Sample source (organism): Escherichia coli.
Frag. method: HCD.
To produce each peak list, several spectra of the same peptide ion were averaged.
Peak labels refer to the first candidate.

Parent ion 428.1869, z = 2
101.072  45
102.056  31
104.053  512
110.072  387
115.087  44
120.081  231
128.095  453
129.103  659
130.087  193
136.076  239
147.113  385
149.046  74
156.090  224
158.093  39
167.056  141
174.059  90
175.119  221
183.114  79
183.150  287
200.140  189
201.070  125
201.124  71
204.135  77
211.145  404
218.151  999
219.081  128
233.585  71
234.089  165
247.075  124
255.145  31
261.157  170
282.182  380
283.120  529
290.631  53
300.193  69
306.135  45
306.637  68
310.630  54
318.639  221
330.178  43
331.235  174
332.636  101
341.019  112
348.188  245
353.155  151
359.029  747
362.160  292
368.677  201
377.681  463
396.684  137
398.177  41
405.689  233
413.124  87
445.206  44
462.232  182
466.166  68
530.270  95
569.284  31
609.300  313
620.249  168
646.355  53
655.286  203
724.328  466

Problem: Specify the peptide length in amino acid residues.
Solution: Length: 8 residues.

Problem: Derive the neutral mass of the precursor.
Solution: The value is 854.359 Da, the product of (m/z − 1.00728) and 2.

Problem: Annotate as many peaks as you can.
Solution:
* 147.11 = y1
* 204.14 = y2
* 261.16 = y3
* 348.19 = y4
* 462.23 = y5
* 609.30 = y6
* 724.33 = y7
* 247.08 = b2
* 129.10 = y1-H2O
* 130.09 = y1-NH3
* 330.18 = y4-H2O
* 445.21 = y5-NH3
* 219.08 = a2
* 104.05 = imm(M)
* 120.08 = imm(F)

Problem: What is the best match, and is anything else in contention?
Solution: MDFNSGGK
How sure: near certain, 99%